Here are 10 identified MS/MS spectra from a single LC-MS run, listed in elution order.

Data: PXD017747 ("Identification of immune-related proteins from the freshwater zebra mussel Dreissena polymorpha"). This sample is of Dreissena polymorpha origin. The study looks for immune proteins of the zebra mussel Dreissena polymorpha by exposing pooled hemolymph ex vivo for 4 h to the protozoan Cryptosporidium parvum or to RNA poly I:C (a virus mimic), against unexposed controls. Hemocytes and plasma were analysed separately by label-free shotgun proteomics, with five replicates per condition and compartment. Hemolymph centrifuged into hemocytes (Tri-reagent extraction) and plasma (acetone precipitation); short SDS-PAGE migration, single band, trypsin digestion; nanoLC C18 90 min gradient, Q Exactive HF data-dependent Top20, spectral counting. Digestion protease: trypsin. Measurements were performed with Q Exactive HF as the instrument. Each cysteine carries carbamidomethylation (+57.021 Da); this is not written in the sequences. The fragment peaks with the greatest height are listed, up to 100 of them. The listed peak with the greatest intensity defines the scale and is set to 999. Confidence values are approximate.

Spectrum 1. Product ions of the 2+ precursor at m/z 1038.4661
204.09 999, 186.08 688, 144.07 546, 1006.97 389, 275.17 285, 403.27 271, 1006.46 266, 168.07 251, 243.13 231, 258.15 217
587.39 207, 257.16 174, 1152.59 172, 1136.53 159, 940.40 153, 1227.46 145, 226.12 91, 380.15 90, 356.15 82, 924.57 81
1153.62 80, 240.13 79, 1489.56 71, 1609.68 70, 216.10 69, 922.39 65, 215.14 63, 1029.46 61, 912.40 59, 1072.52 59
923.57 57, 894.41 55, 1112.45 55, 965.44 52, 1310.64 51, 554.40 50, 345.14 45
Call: LESQEDTHGDDM[+15.9949]DALKQK
ID confidence: good, 90%
Modifications: oxidation on M12
Elemental formula: C83H134N24O36S
Mass error: +3.0 ppm
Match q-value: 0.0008
Protein: Superoxide dismutase copper/zinc binding domain-containing protein (DPMN_117744, A0A9D4JL19)
Protein positions: 38-55
Observed mass: 2074.918 Da
Peak annotations: {"a2": 215.14, "b2": 243.13, "y2-H2O": 257.16, "y2-NH3": 258.15, "y2": 275.17, "int ESQ": 345.14, "y3": 403.27, "y5": 587.39, "b8-H2O": 922.39, "b8": 940.40, "parent-CH4SO++": 1006.46, "parent-CH4SO++ 13C": 1006.97, "parent-H2O++": 1029.46, "b10": 1112.45, "y10": 1136.53, "b11": 1227.46, "y12-CH4SO": 1310.64, "b13": 1489.56}

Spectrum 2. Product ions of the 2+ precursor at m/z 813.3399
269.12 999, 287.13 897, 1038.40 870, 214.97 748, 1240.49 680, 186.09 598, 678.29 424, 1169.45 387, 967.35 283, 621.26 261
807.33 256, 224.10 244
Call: ANTVAMACEGGEQCK
ID confidence: firm, 99%
Modifications: only the fixed ones
Elemental formula: C62H104N20O25S3
Mass error: +0.5 ppm
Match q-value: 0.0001
Protein: NTR domain-containing protein (DPMN_186243, A0A9D4I807)
Protein positions: 99-113
Observed mass: 1624.665 Da
Peak annotations: {"b2": 186.09, "b3-H2O": 269.12, "b3": 287.13, "y5": 621.26, "y6": 678.29, "y7": 807.33, "y8": 967.35, "y9": 1038.40, "y10": 1169.45, "y11": 1240.49}

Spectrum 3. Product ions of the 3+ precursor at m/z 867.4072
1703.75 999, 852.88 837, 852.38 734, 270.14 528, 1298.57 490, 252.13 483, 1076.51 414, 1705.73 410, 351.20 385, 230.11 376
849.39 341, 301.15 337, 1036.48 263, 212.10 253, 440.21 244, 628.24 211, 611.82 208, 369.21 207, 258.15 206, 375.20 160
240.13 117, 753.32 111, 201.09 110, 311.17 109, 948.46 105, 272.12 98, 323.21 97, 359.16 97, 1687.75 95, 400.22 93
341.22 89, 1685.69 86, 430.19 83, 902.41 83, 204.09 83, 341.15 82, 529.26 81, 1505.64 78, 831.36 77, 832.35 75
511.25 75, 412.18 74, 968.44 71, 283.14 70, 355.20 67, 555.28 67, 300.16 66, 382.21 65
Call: VASAAEPATVPTGPCDGAVGECKGNGK
ID confidence: good, 90%
Modifications: only the fixed ones
Elemental formula: C106H174N32O40S2
Mass error: -0.3 ppm
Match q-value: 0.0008
Protein: WAP domain-containing protein (DPMN_097760, A0A9D4R4U9)
Protein positions: 226-252
Observed mass: 2599.200 Da
Peak annotations: {"int AE": 201.09, "int ASA-H2O": 212.10, "int ASA": 230.11, "b3-H2O": 240.13, "int PAT-H2O": 252.13, "b3": 258.15, "int PAT": 270.14, "int AAE": 272.12, "y3-NH3": 301.15, "b4-H2O": 311.17, "int VPTG": 355.20, "int SAAE": 359.16, "int PATV": 369.21, "y4": 375.20, "b5-H2O": 382.21, "b5": 400.22, "b6-H2O": 511.25, "b6": 529.26, "int PTGPCD": 628.24, "y15++": 753.32, "y8": 849.39, "y17++": 852.38, "y17++ 13C": 852.88, "y9": 948.46, "y21++": 1036.48, "y11": 1076.51, "y15": 1505.64, "y17": 1703.75}

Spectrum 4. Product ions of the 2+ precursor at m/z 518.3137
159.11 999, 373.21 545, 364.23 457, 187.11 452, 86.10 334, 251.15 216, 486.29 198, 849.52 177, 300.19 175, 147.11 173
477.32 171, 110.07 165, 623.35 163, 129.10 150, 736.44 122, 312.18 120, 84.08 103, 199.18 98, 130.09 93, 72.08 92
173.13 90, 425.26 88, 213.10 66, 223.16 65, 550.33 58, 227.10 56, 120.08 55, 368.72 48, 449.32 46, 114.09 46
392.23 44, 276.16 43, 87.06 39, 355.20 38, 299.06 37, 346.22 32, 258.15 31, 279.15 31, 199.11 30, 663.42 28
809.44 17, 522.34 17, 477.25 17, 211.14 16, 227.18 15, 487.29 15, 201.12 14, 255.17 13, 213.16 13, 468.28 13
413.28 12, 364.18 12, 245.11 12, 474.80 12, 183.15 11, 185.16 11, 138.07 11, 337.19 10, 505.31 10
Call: SVLIHLPEK
ID confidence: firm, 99%
Modifications: none
Elemental formula: C48H82N12O13
Mass error: +0.4 ppm
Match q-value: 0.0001
Protein: Reelin (DPMN_004902, A0A9D4RW06)
Protein positions: 296-304
Observed mass: 1034.613 Da
Peak annotations: {"immonium V": 72.08, "immonium K-NH3": 84.08, "immonium L/I": 86.10, "immonium H": 110.07, "y1-H2O": 129.10, "y1-NH3": 130.09, "y1": 147.11, "a2": 159.11, "int LP-CO": 183.15, "int VL-CO": 185.16, "b2": 187.11, "int PE-CO": 199.11, "int LI-CO": 199.18, "int LP": 211.14, "int VL": 213.16, "int IH-CO": 223.16, "int PE": 227.10, "int LI": 227.18, "int IH": 251.15, "y2-H2O": 258.15, "y2": 276.16, "b3": 300.19, "y5++": 312.18, "y3-H2O": 355.20, "int LIH": 364.23, "y6++": 368.72, "y3": 373.21, "b4": 413.28, "y7++": 425.26, "y4-H2O": 468.28, "y8++": 474.80, "int HLPE": 477.25, "int LIHL": 477.32, "y4": 486.29, "a5": 522.34, "b5": 550.33, "y5": 623.35, "b6": 663.42, "y6": 736.44, "y7": 849.52}

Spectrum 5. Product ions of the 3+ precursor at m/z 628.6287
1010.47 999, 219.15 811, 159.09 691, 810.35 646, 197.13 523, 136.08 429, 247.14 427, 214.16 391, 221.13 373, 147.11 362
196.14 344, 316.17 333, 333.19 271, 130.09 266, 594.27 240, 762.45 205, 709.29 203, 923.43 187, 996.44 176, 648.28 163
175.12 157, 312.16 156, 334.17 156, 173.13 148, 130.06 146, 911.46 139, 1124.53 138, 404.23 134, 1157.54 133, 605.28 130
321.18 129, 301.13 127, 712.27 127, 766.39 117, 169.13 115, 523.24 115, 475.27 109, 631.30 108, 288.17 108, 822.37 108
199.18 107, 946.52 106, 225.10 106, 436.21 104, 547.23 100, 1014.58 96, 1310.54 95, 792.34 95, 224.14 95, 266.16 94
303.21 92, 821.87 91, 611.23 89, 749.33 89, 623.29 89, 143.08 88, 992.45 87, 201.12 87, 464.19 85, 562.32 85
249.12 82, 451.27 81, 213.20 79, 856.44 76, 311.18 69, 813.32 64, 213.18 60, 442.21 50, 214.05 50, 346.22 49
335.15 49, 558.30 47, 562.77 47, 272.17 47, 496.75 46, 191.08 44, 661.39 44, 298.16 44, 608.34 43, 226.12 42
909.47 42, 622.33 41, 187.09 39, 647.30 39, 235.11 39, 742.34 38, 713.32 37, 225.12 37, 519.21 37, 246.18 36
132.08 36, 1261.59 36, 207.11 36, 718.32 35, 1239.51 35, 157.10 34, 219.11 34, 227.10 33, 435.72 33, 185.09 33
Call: QISMYHKDDGSFAAWK
ID confidence: firm, 99%
Modifications: none
Elemental formula: C85H122N22O25S
Mass error: -1.6 ppm
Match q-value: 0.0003
Protein: Uncharacterized protein (DPMN_187128, A0A9D4DMR7)
Protein positions: 286-301
Observed mass: 1882.864 Da
Peak annotations: {"y1-NH3": 130.09, "immonium Y": 136.08, "y1": 147.11, "immonium W": 159.09, "a2": 214.16, "b2-H2O": 224.14, "b2-NH3": 225.12, "b3-H2O": 311.18, "b3-NH3": 312.16, "y2-NH3": 316.17, "y2": 333.19, "y3": 404.23, "b7-H2O++": 435.72, "b7-NH3++": 436.21, "b4-H2O": 442.21, "y4": 475.27, "y10++": 562.77, "b5-H2O": 605.28, "y5": 622.33, "b5": 623.29, "y11++": 631.30, "b6-H2O": 742.34, "y7": 766.39, "y14++": 821.87, "y14++ 13C": 822.37, "y9": 996.44, "y10": 1124.53, "y11": 1261.59}

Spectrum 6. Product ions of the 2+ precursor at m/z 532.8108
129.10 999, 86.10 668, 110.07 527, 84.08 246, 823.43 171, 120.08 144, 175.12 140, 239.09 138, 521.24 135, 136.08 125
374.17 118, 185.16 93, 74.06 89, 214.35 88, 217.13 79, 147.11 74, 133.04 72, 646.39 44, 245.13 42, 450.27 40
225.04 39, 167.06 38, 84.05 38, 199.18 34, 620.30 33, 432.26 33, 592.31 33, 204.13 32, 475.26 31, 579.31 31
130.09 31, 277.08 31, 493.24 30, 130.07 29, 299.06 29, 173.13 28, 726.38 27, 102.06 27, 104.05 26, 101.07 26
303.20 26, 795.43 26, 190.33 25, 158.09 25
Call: LKPFEFVGK
ID confidence: firm, 99%
Modifications: none
Elemental formula: C53H81N11O12
Mass error: +0.4 ppm
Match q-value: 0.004
Observed mass: 1063.607 Da
Peak annotations: {"immonium E-H2O": 84.05, "immonium K-NH3": 84.08, "immonium L/I": 86.10, "immonium E": 102.06, "immonium F": 120.08, "y1-H2O": 129.10, "y1-NH3": 130.09, "y1": 147.11, "y2": 204.13, "y3": 303.20, "int PFE": 374.17, "y4": 450.27, "int PFEF": 521.24, "y5": 579.31, "int PFEFV": 620.30, "y6": 726.38, "y7": 823.43}

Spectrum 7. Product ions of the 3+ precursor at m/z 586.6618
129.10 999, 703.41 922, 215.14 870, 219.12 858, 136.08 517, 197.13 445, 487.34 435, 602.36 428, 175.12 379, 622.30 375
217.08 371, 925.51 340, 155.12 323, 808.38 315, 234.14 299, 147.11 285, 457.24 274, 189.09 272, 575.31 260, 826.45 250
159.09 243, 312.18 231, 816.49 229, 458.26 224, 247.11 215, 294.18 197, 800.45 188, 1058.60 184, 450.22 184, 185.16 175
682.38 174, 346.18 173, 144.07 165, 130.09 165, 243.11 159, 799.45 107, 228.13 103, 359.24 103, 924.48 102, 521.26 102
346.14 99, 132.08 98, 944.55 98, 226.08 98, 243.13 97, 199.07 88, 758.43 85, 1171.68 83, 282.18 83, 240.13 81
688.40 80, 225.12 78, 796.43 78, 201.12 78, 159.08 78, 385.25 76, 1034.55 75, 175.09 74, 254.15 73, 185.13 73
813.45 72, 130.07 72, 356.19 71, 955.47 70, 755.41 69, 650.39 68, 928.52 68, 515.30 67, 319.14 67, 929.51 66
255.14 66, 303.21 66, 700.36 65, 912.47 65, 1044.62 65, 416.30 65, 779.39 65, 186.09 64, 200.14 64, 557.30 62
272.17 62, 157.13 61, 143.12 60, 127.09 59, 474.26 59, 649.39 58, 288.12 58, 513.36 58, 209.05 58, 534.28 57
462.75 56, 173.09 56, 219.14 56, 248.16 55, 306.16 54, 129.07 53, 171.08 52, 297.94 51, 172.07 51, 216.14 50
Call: ELSEKLNQLTDAIRK
ID confidence: firm, 99%
Modifications: none
Elemental formula: C75H132N22O26
Mass error: -2.7 ppm
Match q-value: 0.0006
Observed mass: 1756.964 Da
Peak annotations: {"y1-H2O": 129.10, "y1-NH3": 130.09, "y1": 147.11, "y3-NH3++": 200.14, "a2": 215.14, "b2-H2O": 225.12, "b2": 243.13, "int TDA": 288.12, "y2": 303.21, "int LNQ": 356.19, "y3": 416.30, "b8-H2O++": 462.75, "y4": 487.34, "y5": 602.36, "y11++": 650.39, "b6-H2O": 682.38, "y6": 703.41, "y13++": 758.43, "b7-H2O": 796.43, "y7": 816.49, "b8-H2O": 924.48, "y8": 944.55, "y9": 1058.60, "y10": 1171.68}

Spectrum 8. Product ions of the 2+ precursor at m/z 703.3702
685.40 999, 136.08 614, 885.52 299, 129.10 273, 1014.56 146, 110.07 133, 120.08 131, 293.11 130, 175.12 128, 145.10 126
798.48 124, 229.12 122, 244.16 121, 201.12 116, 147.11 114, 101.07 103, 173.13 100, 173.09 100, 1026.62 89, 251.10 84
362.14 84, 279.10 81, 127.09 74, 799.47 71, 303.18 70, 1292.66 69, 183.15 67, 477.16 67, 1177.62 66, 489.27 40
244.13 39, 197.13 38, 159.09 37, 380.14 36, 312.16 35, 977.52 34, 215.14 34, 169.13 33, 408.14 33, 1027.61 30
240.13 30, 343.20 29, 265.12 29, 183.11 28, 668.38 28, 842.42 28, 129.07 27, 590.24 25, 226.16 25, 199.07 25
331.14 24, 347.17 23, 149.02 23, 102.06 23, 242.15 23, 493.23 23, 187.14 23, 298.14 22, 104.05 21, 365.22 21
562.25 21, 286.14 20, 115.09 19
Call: IDYESLPVSVAGR
ID confidence: firm, 99%
Modifications: none
Elemental formula: C62H100N16O21
Mass error: +0.7 ppm
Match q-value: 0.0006
Protein: Cadherin domain-containing protein (DPMN_035204, A0A9D4MA46)
Protein positions: 660-672
Observed mass: 1404.726 Da
Peak annotations: {"int AG-CO": 101.07, "immonium E": 102.06, "int AG": 129.07, "immonium Y": 136.08, "int PV-CO": 169.13, "y1": 175.12, "int PV": 197.13, "a2": 201.12, "b2": 229.12, "int DY-CO": 251.10, "int YE-CO": 265.12, "int DY": 279.10, "int YE": 293.11, "y3": 303.18, "y7++": 343.20, "int YES-H2O": 362.14, "int YES": 380.14, "int DYE": 408.14, "y5": 489.27, "int YESL": 493.23, "y7-NH3": 668.38, "y7": 685.40, "y8": 798.48, "y9": 885.52, "y10": 1014.56, "y11": 1177.62}

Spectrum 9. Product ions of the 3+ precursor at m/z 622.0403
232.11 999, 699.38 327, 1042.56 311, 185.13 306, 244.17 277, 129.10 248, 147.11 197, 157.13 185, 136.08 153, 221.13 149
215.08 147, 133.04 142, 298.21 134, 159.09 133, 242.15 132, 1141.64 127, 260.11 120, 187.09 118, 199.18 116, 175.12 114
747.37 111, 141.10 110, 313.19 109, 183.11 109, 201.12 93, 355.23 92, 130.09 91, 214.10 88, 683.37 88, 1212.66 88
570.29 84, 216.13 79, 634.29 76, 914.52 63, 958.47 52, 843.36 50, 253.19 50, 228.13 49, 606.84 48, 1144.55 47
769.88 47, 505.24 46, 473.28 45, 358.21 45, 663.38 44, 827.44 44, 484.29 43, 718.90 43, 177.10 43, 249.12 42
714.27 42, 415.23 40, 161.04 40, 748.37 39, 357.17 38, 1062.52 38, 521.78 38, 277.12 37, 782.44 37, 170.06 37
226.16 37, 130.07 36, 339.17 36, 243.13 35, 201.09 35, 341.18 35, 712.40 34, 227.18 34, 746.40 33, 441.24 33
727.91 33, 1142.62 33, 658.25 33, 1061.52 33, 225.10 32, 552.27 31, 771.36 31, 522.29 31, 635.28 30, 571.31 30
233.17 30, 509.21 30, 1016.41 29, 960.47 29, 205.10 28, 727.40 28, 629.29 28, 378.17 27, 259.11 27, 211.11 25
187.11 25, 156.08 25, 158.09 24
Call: LALIQLAVGASKPENLAR
ID confidence: firm, 99%
Modifications: none
Elemental formula: C83H146N24O24
Mass error: +2.6 ppm
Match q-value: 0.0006
Protein: omega-amidase (DPMN_165743, A0A9D4EWP7)
Protein positions: 5-22
Observed mass: 1863.099 Da
Peak annotations: {"a2": 157.13, "y1-NH3": 158.09, "y1": 175.12, "b2": 185.13, "int AVG": 228.13, "b3": 298.21, "int QLA": 313.19, "int ENL-H2O": 339.17, "y6-H2O++": 341.18, "int LIQ": 355.23, "int ENL": 357.17, "y4": 473.28, "y10++": 521.78, "y11++": 571.31, "y12++": 606.84, "y13++": 663.38, "y6": 699.38, "y14-NH3++": 718.90, "y14++": 727.40, "y10": 1042.56, "y11": 1141.64, "y12": 1212.66}

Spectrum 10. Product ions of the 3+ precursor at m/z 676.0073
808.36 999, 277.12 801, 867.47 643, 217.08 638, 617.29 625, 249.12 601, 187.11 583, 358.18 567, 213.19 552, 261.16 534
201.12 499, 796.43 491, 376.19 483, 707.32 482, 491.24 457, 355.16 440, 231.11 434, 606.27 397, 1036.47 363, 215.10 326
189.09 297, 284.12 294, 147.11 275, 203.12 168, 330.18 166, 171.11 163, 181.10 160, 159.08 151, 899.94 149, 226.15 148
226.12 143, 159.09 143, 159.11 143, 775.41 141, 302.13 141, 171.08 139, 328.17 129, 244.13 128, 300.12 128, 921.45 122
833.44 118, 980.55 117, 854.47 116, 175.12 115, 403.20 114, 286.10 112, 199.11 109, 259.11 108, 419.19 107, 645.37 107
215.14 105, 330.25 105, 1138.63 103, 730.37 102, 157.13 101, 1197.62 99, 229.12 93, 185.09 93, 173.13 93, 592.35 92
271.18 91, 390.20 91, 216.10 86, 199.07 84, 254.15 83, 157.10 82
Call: EFVLPTFGVDITTDTENK
ID confidence: firm, 99%
Modifications: none
Elemental formula: C91H140N20O32
Mass error: +2.9 ppm
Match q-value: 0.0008
Observed mass: 2025.000 Da
Peak annotations: {"y1": 147.11, "y2-NH3": 244.13, "a2": 249.12, "b2-H2O": 259.11, "y2": 261.16, "b2": 277.12, "b3-H2O": 358.18, "b3": 376.19, "y3": 390.20, "int PTFG": 403.20, "int FGVD": 419.19, "y4": 491.24, "y5": 606.27, "int PTFGVD": 617.29, "y6": 707.32, "y7": 808.36, "y8": 921.45, "y9": 1036.47}